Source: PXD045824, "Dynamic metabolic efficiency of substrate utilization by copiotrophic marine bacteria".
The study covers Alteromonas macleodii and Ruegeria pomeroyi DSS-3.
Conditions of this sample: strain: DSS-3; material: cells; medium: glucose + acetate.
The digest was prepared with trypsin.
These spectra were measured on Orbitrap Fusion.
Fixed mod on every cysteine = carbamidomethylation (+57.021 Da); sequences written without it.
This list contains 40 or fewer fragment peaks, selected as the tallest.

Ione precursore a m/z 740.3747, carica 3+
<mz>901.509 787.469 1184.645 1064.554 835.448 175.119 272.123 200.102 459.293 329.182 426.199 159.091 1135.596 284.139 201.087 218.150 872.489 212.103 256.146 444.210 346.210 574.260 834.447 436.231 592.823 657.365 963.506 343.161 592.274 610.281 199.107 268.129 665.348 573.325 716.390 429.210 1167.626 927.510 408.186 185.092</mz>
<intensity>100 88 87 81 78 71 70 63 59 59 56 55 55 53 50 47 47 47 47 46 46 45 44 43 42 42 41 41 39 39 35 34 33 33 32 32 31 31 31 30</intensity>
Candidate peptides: {"GTAQAYPSTASPWNGGTIIQAK": "very likely, 90%"}
Mods: none | Elemental formula: C98H151N27O32 | Monoisotopic mass: 2218.1018 Da | Share of listed intensity explained: 41% | Cleavages seen: 8 of 21 | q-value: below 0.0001 | Measured neutral mass: 2218.102 Da | Order taken from the database: G1-A5, P7-S11, P12-W13, G15-I18, A21-K22
Annotation: y2+ at 218.15, y3+ at 346.21, y4+ at 459.29, y8+ at 787.47, y9+ at 901.51, y11+ at 1184.65, y11++ at 592.82, b5+ at 429.21, b6+ at 592.27, y3-NH3+ at 329.18, y11-NH3+ at 1167.63, b3-H2O+ at 212.10, b6-H2O+ at 574.26, int(PSTAS) at 444.21, imm W at 159.09